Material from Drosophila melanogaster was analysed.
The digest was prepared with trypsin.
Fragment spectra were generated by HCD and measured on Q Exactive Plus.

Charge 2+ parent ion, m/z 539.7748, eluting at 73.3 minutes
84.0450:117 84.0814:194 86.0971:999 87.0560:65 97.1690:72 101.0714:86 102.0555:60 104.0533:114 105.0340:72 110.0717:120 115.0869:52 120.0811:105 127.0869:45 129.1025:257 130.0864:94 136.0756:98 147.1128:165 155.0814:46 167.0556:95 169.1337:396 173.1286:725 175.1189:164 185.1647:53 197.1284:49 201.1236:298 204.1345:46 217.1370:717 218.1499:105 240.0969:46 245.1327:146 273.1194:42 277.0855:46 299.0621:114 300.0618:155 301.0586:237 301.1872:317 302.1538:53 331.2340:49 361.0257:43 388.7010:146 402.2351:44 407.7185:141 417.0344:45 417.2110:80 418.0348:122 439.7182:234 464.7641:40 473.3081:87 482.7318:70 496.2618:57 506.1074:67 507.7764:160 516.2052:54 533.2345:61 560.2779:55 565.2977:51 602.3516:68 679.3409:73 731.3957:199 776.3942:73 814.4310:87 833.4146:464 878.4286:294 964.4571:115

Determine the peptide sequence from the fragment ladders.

The uncharged mass of the precursor at m/z 539.7748 (2+) is 1077.535 Da.

y series (read from the C-terminus; start 19.018, water plus a proton):
y1 147.1128: +128.0950 = K
y2 218.1499: +71.0371 = A
y3 331.2340: +113.0841 = L/I
y5 473.3081: +142.0741 = maybe A + A
y6 602.3516: +129.0435 = E
y7 731.3957: +129.0441 = E
y8 878.4286: +147.0329 = M(+15.99)
MH+ minus the last y ion: 200.11 = perhaps L/I + S, or T + V (order unknown)

From these steps alone: [gap 200.11]M(ox)EE[gap 142.0741]LAK. L is written for L/I.

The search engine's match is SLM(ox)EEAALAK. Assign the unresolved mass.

The gap of 200.11 is SL, calculated 200.116.
The gap of 142.0741 is AA, calculated 142.074.
Peptide mass: 1077.538 Da (calculated).

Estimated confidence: 98%
Assignments: 147.1128 = y1+, 218.1499 = y2+, 331.2340 = y3+, 473.3081 = y5+, 602.3516 = y6+, 731.3957 = y7+, 878.4286 = y8+, 439.7182 = y8++, 496.2618 = y9++, 201.1236 = b2+, 129.1025 = y1-H2O+, 130.0864 = y1-NH3+, 814.4310 = y8-CH4SO+, 407.7185 = y8-CH4SO++, 173.1286 = a2+, 507.7764 = precursor-CH4SO++, 84.0450 = imm. E-H2O, 84.0814 = imm. K-NH3, 86.0971 = imm. L/I, 102.0555 = imm. E, 104.0533 = imm. M